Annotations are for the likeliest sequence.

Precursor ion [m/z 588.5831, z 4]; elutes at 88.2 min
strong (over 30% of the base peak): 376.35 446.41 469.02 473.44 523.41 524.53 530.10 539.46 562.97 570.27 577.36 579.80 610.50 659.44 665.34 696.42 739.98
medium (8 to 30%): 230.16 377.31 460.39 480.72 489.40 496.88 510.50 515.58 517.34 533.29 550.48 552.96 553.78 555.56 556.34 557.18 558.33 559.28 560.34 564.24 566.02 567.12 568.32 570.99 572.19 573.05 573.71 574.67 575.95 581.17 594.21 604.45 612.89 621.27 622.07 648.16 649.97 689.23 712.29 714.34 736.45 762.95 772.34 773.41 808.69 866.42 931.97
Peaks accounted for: 376.35 [y1], 523.41 [y2], 696.42 [b11²⁺], 739.98 [b12²⁺], 665.34 [y4], 808.69 [b13²⁺], 568.32 [b4-H2O], 762.95 [y12²⁺], 736.45 [y5], 621.27 [b10²⁺], 612.89 [y9²⁺], 377.31 [y1+i], 714.34 [b5]
Interpretation: (tmt)-LVGSQLTQALESHAAAFK(tmt) and a sodium ion in place of a proton (+21.982 Da), position not fixed by the fragments, probability 90%
From protein: Mannosyl-oligosaccharide glucosidase (Mogs, Q80UM7); Location: 349-366; Species: Mus musculus; Precursor neutral mass: 2350.303 Da

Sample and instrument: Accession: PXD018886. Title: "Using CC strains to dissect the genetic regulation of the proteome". The sample under study is from Mus musculus. Conditions of this sample: material: liver; strain: Collaborative Cross inbred strains (mixed); mixed: 10 Collaborative Cross mice of both sexes plus pooled reference channel. Peptides were produced with trypsin as the protease. Fragmentation: CID; instrument: Orbitrap Fusion Lumos. Fragment masses are of low resolution, good to about 0.5 m/z.